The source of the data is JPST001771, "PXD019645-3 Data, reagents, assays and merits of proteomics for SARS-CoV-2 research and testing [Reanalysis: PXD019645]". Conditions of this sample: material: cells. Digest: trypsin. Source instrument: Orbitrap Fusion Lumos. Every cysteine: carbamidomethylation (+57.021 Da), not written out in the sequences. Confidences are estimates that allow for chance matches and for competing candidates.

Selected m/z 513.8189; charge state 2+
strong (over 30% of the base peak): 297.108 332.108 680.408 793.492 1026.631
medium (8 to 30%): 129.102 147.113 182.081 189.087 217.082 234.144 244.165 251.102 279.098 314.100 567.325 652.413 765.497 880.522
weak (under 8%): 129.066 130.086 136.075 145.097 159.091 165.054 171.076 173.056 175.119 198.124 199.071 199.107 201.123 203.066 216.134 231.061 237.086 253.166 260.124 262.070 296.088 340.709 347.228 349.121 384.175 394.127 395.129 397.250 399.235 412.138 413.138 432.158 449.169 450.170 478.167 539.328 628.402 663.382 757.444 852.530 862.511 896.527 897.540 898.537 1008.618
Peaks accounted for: 129.10 is y1-18, 130.09 is y1-17, 147.11 is y1, 216.13 is y2-18, 234.14 is y2, 253.17 is b2-17, 340.71 is b6^2+, 347.23 is y3, 397.25 is b7^2+, 399.24 is b3, 539.33 is a5, 567.33 is b5, 628.40 is y6, 652.41 is a6, 663.38 is b6-17, 680.41 is b6, 757.44 is y7, 765.50 is a7, 793.49 is b7, 852.53 is a8, 862.51 is b8-18, 880.52 is b8, 896.53 is y8-17, 1026.63 is precursor
Assignment: IREPALLSK 0.99
Chemical formula: C46H83N13O13
Calculated mass: 1025.6233 Da
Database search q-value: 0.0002
Observed mass: 1025.623 Da
Order not shown by the fragments: I1-R2, P4-A5